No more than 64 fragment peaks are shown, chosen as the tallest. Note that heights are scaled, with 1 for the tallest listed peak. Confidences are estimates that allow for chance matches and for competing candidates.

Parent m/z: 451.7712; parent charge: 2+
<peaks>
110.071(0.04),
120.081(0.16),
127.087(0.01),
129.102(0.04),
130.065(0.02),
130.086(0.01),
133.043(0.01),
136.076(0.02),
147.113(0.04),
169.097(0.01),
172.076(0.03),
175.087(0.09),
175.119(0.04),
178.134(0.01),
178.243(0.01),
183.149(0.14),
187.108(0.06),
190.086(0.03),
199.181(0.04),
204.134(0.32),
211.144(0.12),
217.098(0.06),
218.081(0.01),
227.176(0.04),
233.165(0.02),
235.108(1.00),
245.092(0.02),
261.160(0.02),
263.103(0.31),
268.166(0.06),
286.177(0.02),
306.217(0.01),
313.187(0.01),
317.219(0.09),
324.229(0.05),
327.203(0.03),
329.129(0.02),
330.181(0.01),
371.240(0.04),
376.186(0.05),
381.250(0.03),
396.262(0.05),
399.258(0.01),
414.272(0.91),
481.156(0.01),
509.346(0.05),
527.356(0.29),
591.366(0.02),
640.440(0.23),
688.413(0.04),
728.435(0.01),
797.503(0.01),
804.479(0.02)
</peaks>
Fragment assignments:
* 147.113 = y1
* 204.134 = y2
* 317.219 = y3
* 414.272 = y4
* 527.356 = y5
* 640.440 = y6
* 263.103 = b2
* 376.186 = b3
* 129.102 = y1-H2O
* 130.086 = y1-NH3
* 187.108 = y2-NH3
* 396.262 = y4-H2O
* 245.092 = b2-H2O
* 235.108 = a2
* 183.149 = int. LP-CO
* 199.181 = int. LL-CO
* 211.144 = int. LP
* 227.176 = int. LL
* 233.165 = int. FL-CO
* 261.160 = int. FL
* 268.166 = int. PIG
* 324.229 = int. LLP
* 381.250 = int. LPIG
* 120.081 = F immonium
Top hit: DFLLPIGK
Posterior probability: 98%
Modified residues: none; Calculated monoisotopic mass: 901.5273 Da; Mass error: +0.6 ppm

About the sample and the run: Sample details: organism: Cuerna striata; material: spermatostyles (pooled from several males); extract: SDS-PAGE gel slice, in-gel tryptic digest; fraction: gel slice 4. The digest was prepared with trypsin. Spectrometer: Orbitrap Fusion Lumos.